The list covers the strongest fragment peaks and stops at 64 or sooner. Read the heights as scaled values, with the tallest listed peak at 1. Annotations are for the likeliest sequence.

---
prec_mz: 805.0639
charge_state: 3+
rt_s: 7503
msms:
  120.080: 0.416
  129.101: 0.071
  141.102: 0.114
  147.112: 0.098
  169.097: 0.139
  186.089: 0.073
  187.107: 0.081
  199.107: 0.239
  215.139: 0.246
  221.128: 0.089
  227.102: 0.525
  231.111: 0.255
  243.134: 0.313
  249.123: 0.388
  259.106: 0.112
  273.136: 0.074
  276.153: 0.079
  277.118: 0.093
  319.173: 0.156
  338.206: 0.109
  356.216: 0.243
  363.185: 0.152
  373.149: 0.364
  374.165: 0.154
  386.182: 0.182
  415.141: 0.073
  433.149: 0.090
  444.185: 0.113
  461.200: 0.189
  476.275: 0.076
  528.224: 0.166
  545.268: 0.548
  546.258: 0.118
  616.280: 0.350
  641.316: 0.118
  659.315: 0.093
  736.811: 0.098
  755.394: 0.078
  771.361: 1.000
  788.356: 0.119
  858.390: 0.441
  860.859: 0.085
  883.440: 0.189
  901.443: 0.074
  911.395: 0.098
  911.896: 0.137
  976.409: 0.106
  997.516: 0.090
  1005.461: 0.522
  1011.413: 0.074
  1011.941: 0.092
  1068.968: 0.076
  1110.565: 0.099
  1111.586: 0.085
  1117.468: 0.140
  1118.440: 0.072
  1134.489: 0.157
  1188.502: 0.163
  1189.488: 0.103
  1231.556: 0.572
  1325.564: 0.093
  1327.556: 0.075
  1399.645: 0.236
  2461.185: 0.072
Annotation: 771.361 = y(7), 1231.556 = y(11), 545.268 = y(5), 227.102 = PE internal, 1005.461 = y(9), 858.390 = y(8), 120.080 = imm(F), 249.123 = EF-CO internal, 616.280 = y(11)++, 243.134 = b(2), 215.139 = a(2), 356.216 = b(3), 199.107 = PE-CO internal, 1399.645 = y(13), 461.200 = PEFS internal, 883.440 = b(8)-H2O, 386.182 = y(7)++, 1134.489 = y(10), 319.173 = y(3), 1117.468 = y(10)-NH3, 169.097 = PA internal, 141.102 = PA-CO internal, 259.106 = EF-H2O internal, 338.206 = b(3)-H2O, 277.118 = EF internal, 1111.586 = b(10), 901.443 = b(8), 273.136 = y(5)++
Proposed sequence: ELILSDETLPAPEFSPEPESGR
Match probability: 99%
Elemental formula: C106H165N25O39
Calculated monoisotopic mass: 2412.1697 Da
Error: +0.1 ppm
Share of listed intensity explained: 66%
Backbone bonds with an ion: 12 of 21
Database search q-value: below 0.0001
Source protein: Alpha-1B-glycoprotein (A1BG, P04217)
Position in protein: 298-319
Protein's organism: Homo sapiens
Neutral mass: 2412.170 Da
Termini: one end was not made by the enzyme
Order taken from the database: E1-L2, L4-T8, P16-E17, P18-E19, S20-R22

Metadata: The sample analysed here came from Homo sapiens. Recorded for this sample: material: L-PRF conditioned medium; extract: conditioned medium, 3 kDa ultrafiltration. The digest was prepared with trypsin. Mass spectrometer: LTQ Orbitrap Elite. Fragmentation method: HCD.